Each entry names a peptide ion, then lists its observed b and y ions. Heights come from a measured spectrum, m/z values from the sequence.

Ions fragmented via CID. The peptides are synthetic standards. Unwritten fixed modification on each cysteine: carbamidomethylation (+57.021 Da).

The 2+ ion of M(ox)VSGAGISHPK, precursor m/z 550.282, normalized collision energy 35
244.17	20	y2
247.11	21	b2
291.17	1	y5 2+
319.68	1	y6 2+
334.14	13	b3
355.20	1	y7 2+
381.22	7	y3
383.71	1	y8 2+
391.16	3	b4
427.23	9	y9 2+
428.70	1	b9 2+
462.20	9	b5
468.26	19	y4
476.76	1	y10 2+
477.23	1	b10 2+
519.22	9	b6
581.34	5	y5
632.31	6	b7
638.36	32	y6
709.40	8	y7
719.34	3	b8
766.42	42	y8
853.45	100	y9
856.40	36	b9
952.52	4	y10
953.45	2	b10

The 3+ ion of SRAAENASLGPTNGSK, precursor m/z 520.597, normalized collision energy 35
147.11	1	y1
158.09	1	b3 2+
203.11	1	y4 2+
234.14	1	y2
244.14	3	b2
258.13	6	b5 2+
291.17	1	y3
302.16	14	y6 2+
315.15	1	b6 2+
315.18	1	b3
330.67	14	y7 2+
350.67	9	b7 2+
386.21	5	b4
387.21	14	y8 2+
394.19	15	b8 2+
405.21	5	y4
430.73	18	y9 2+
450.73	63	b9 2+
466.25	11	y10 2+
479.24	100	b10 2+
506.26	20	y5
578.29	5	b12 2+
587.79	3	y12 2+
603.31	71	y6
623.31	19	y13 2+
629.30	4	b6
635.31	10	b13 2+
658.83	32	y14 2+
660.33	92	y7
663.82	2	b14 2+
700.34	10	b7
707.34	10	b15 2+
736.88	1	y15 2+
773.42	14	y8
787.37	11	b8
860.45	6	y9
900.45	6	b9
931.48	1	y10
957.47	5	b10
1045.53	1	y11
1054.53	1	b11

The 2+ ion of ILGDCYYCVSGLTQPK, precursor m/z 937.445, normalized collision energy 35
284.20	1	b3
372.22	8	y3
399.22	6	b4
415.24	1	y8 2+
473.27	18	y4
495.26	1	y9 2+
559.25	5	b5
586.36	8	y5
643.38	38	y6
658.32	3	y11 2+
722.32	16	b6
730.41	100	y7
738.34	5	y12 2+
795.85	2	y13 2+
824.36	21	y14 2+
829.48	36	y8
880.90	15	y15 2+
885.38	24	b7
989.51	94	y9
1045.41	10	b8
1144.48	30	b9
1152.57	81	y10
1231.51	8	b10
1288.53	5	b11
1315.64	32	y11
1401.62	12	b12
1475.67	21	y12
1502.67	6	b13
1590.69	4	y13
1630.72	23	b14
1647.71	15	y14
1727.78	1	b15
1760.80	1	y15

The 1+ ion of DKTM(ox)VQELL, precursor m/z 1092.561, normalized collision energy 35
345.18	1	b3
374.23	1	y3
492.21	3	b4
502.29	1	y4
591.28	14	b5
601.36	2	y5
719.34	11	b6
748.39	3	y6
848.38	28	b7
849.44	5	y7
961.47	100	b8
977.53	26	y8

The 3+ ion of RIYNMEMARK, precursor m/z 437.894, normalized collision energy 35
147.11	8	y1
152.11	1	y2 2+
187.63	1	y3 2+
217.13	1	b3 2+
253.15	21	y4 2+
270.19	7	b2
274.15	2	b4 2+
303.21	4	y2
317.67	9	y5 2+
339.67	4	b5 2+
374.25	38	y3
383.19	15	y6 2+
404.19	4	b6 2+
433.26	2	b3
440.21	1	y7 2+
505.23	100	b8 2+
505.29	100	y4
547.30	90	b4
578.29	3	y9 2+
583.28	40	b9 2+
634.33	42	y5
678.34	37	b5
765.37	4	y6
807.38	17	b6
879.42	1	y7
938.42	1	b7
1009.46	1	b8
1042.48	1	y8

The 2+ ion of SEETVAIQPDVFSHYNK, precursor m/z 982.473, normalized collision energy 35
346.12	3	b3
424.22	3	y3
447.17	3	b4
505.24	1	y8 2+
546.24	4	b5
553.77	1	y9 2+
561.28	3	y4
617.28	9	b6
648.31	6	y5
674.34	1	y11 2+
709.86	4	y12 2+
730.36	8	b7
759.39	3	y13 2+
795.38	10	y6
809.91	6	y14 2+
852.40	4	b15 2+
858.42	5	b8
874.44	3	y15 2+
894.45	8	y7
909.42	1	b16 2+
955.47	2	b9
1009.47	3	y8
1070.50	1	b10
1106.53	100	y9
1169.57	1	b11
1234.59	36	y10
1316.64	1	b12
1347.67	25	y11
1403.67	1	b13
1418.71	32	y12
1517.77	3	y13
1540.73	3	b14
1618.82	1	y14
1703.79	2	b15
1747.86	1	y15
1817.83	1	b16

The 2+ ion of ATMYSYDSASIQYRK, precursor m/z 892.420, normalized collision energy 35
303.21	10	y2
304.13	3	b3
433.25	3	y7 2+
466.28	23	y3
467.20	17	b4
534.28	2	y9 2+
554.23	16	b5
594.34	47	y4
659.33	18	y11 2+
707.42	26	y5
717.29	5	b6
740.86	74	y12 2+
794.45	49	y6
806.38	44	y13 2+
819.37	49	b14 2+
832.32	26	b7
865.49	68	y7
952.52	100	y8
990.39	4	b9
1067.55	65	y9
1077.42	3	b10
1190.50	1	b11
1230.61	36	y10
1317.64	47	y11
1318.56	30	b12
1480.71	18	y12
1481.63	9	b13
1611.75	5	y13
1637.73	3	b14

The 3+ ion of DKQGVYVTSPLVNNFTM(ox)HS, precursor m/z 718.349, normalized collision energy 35
215.11	1	b4 2+
243.11	5	y2
244.13	3	b2
246.10	1	y4 2+
319.63	1	y5 2+
346.17	2	b6 2+
372.19	4	b3
376.66	3	y6 2+
390.14	6	y3
395.71	2	b7 2+
429.21	2	b4
433.68	12	y7 2+
446.23	6	b8 2+
483.21	14	y8 2+
489.75	5	b9 2+
491.19	38	y4
528.28	24	b5
538.27	6	b10 2+
539.75	3	y9 2+
588.28	65	y10 2+
594.82	18	b11 2+
631.80	34	y11 2+
638.26	31	y5
644.35	30	b12 2+
682.32	43	y12 2+
691.34	33	b6
701.37	38	b13 2+
731.85	7	y13 2+
752.30	30	y6
758.39	22	b14 2+
790.41	36	b7
813.39	36	y14 2+
831.93	51	b15 2+
866.35	100	y7
882.45	15	b16 2+
891.43	26	y16 2+
891.46	26	b8
955.46	14	y17 2+
955.97	14	b17 2+
965.41	31	y8
978.49	46	b9
1019.51	2	y18 2+
1024.50	2	b18 2+
1075.54	1	b10
1078.50	8	y9
1175.55	26	y10
1188.63	14	b11
1262.58	5	y11
1287.69	9	b12
1363.63	1	y12
1401.74	1	b13
1515.78	1	b14
1625.76	1	y14

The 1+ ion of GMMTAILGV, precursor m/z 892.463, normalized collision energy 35
288.19	1	y3
320.11	1	b3
401.28	1	y4
421.16	1	b4
472.31	1	y5
492.19	8	b5
573.36	2	y6
605.28	48	b6
704.40	2	y7
718.36	100	b7
775.38	40	b8

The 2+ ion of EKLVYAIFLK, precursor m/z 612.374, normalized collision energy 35
258.14	11	b2
260.20	2	y2
296.20	1	y5 2+
317.18	1	b5 2+
352.70	1	b6 2+
371.23	21	b3
407.27	17	y3
409.24	1	b7 2+
470.30	18	b4
520.35	14	y4
539.32	1	b9 2+
547.85	20	y9 2+
591.39	26	y5
633.36	3	b5
704.40	3	b6
754.45	96	y6
817.48	6	b7
853.52	59	y7
964.55	4	b8
966.60	100	y8
1077.63	6	b9

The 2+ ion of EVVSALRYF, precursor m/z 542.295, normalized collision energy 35
166.09	9	y1
229.12	20	b2
328.19	13	b3
329.15	50	y2
335.19	1	y5 2+
378.22	1	b7 2+
415.22	5	b4
428.24	41	y7 2+
459.76	9	b8 2+
477.77	1	y8 2+
485.25	73	y3
486.26	31	b5
598.33	95	y4
599.34	29	b6
669.37	35	y5
755.44	28	b7
756.40	100	y6
855.47	47	y7
918.50	17	b8
954.54	1	y8

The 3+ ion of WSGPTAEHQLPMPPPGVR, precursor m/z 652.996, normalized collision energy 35
214.63	1	y4 2+
263.16	5	y5 2+
274.12	6	b2
274.19	6	y2
311.69	48	y6 2+
331.14	2	b3
331.21	2	y3
377.21	2	y7 2+
425.73	42	y8 2+
428.19	13	b4
428.26	13	y4
433.69	4	b8 2+
482.28	6	y9 2+
497.72	10	b9 2+
525.31	17	y5
529.24	3	b5
546.31	35	y10 2+
554.26	28	b10 2+
600.28	4	b6
602.79	9	b11 2+
614.83	10	y11 2+
622.37	100	y6
668.31	24	b12 2+
679.36	6	y12 2+
714.87	5	y13 2+
716.84	5	b13 2+
729.32	3	b7
753.41	9	y7
765.36	4	b14 2+
765.40	4	y14 2+
813.89	31	b15 2+
813.92	31	y15 2+
850.46	76	y8
866.38	4	b8
885.95	21	y17 2+
891.94	5	b17 2+
963.54	4	y9
994.44	3	b9
1091.60	8	y10
1107.52	34	b10
1204.57	1	b11
1228.66	1	y11
1335.61	8	b12
1357.70	1	y12

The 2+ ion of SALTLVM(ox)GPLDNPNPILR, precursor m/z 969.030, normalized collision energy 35
272.16	2	b3
288.20	3	y2
373.21	3	b4
401.29	3	y3
486.29	7	b5
498.34	37	y4
526.30	3	y9 2+
585.36	13	b6
603.34	2	y11 2+
612.38	9	y5
676.85	7	y12 2+
709.44	79	y6
726.39	18	y13 2+
732.40	20	b7
782.93	14	y14 2+
789.42	15	b8
823.48	54	y7
833.45	31	y15 2+
886.47	9	b9
890.00	20	y16 2+
925.51	25	y17 2+
938.51	44	y8
999.55	10	b10
1051.59	4	y9
1114.58	24	b11
1148.64	52	y10
1205.66	100	y11
1228.62	35	b12
1325.68	4	b13
1352.70	72	y12
1439.72	16	b14
1451.77	41	y13
1536.77	1	b15
1564.85	6	y14
1649.86	7	b16
1665.90	1	y15
1762.94	16	b17

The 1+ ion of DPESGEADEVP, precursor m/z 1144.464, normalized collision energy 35
342.13	1	b3
344.18	1	y3
429.16	1	b4
459.21	1	y4
486.18	1	b5
530.25	1	y5
615.23	1	b6
659.29	1	y6
686.26	2	b7
716.31	1	y7
801.29	1	b8
803.34	1	y8
930.33	8	b9
932.38	1	y9
1029.40	100	b10
1029.44	100	y10